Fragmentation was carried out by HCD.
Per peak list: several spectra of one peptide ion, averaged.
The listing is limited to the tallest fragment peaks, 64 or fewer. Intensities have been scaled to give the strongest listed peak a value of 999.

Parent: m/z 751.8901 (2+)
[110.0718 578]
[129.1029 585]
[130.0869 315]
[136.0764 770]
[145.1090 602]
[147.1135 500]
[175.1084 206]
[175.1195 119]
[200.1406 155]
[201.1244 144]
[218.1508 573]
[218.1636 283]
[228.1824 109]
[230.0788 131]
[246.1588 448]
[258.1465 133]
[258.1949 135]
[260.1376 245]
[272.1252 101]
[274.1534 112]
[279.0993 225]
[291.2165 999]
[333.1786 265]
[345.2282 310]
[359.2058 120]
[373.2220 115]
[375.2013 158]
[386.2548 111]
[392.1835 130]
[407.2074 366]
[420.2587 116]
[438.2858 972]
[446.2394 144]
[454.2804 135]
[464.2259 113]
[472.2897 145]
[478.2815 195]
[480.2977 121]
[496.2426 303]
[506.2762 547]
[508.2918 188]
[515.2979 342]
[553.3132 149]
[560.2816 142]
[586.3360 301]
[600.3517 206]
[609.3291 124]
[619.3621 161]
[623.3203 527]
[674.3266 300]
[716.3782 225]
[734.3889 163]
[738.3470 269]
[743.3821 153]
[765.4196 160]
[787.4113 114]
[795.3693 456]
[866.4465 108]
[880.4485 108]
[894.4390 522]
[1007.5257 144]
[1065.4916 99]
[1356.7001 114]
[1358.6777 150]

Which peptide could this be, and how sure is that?
[iTRAQ4plex]-TEANNIYDFK[iTRAQ4plex] - very high

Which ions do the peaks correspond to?
| m/z | ion |
|---|---|
| 291.2165 | y1 |
| 438.2858 | y2 |
| 136.0764 | immonium Y |
| 145.1090 | tag ion |
| 246.1588 | b1 |
| 674.3266 | b5 |
| 218.1636 | a1 |
| 716.3782 | y4 |
| 375.2013 | b2 |
| 743.3821 | p-NH3++ |
| 553.3132 | y3 |
| 446.2394 | b3 |
| 560.2816 | b4 |
| 392.1835 | internal IYD |
| 787.4113 | b6 |

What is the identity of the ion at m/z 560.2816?
m/z 560.2816 = b4; the first 4 residues (TEAN), charge 1+.

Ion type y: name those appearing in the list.
y1, y2, y3 and y4.

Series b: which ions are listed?
b1, b2, b3, b4, b5 and b6.